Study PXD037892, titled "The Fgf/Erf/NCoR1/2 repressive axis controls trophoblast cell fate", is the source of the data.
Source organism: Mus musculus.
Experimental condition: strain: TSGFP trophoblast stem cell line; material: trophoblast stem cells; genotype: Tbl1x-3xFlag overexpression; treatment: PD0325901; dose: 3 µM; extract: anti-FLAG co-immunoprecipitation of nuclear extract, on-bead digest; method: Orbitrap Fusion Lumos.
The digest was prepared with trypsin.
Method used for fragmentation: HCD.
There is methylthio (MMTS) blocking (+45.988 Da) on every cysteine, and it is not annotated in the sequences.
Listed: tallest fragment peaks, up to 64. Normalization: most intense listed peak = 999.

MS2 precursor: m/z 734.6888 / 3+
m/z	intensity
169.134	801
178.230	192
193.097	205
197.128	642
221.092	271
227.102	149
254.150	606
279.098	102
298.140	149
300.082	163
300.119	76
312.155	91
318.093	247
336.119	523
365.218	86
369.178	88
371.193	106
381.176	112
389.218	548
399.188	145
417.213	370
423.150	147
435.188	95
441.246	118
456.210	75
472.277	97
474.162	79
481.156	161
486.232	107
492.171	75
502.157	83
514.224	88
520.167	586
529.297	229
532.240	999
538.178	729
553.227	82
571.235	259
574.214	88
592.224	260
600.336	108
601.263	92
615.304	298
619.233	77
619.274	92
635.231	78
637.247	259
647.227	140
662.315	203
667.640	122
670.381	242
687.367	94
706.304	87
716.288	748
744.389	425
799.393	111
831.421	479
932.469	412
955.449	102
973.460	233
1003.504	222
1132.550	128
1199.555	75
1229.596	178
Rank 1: SEKPAQSASSPEATSGSAGPVEK, 99%
PTMs: none
Chemical formula: C90H148N26O38
Precursor mass error: -0.1 ppm
Bonds covered: 11 of 22
Species: Mus musculus
Neutral mass: 2201.045 Da
Order taken from the database: S1-A8, P20-K23
Fragment matches:
169.134	801	none
178.230	192	none
193.097	205	none
197.128	642	none
221.092	271	none
227.102	149	none
254.150	606	internal-GPV
279.098	102	none
298.140	149	internal-PEA
300.082	163	none
300.119	76	none
312.155	91	none
318.093	247	none
336.119	523	none
365.218	86	none
369.178	88	none
371.193	106	none
381.176	112	none
389.218	548	none
399.188	145	internal-PEAT
417.213	370	none
423.150	147	none
435.188	95	none
441.246	118	none
456.210	75	none
472.277	97	y4
474.162	79	none
481.156	161	none
486.232	107	none
492.171	75	none
502.157	83	none
514.224	88	none
520.167	586	none
529.297	229	y5
532.240	999	none
538.178	729	none
553.227	82	none
571.235	259	none
574.214	88	none
592.224	260	none
600.336	108	y6
601.263	92	none
615.304	298	y13^2
619.233	77	none
619.274	92	none
635.231	78	none
637.247	259	none
647.227	140	none
662.315	203	none
667.640	122	none
670.381	242	none
687.367	94	y7
706.304	87	none
716.288	748	none
744.389	425	y8
799.393	111	b8
831.421	479	y9
932.469	412	y10
955.449	102	b10-18
973.460	233	b10
1003.504	222	y11
1132.550	128	y12
1199.555	75	b12
1229.596	178	y13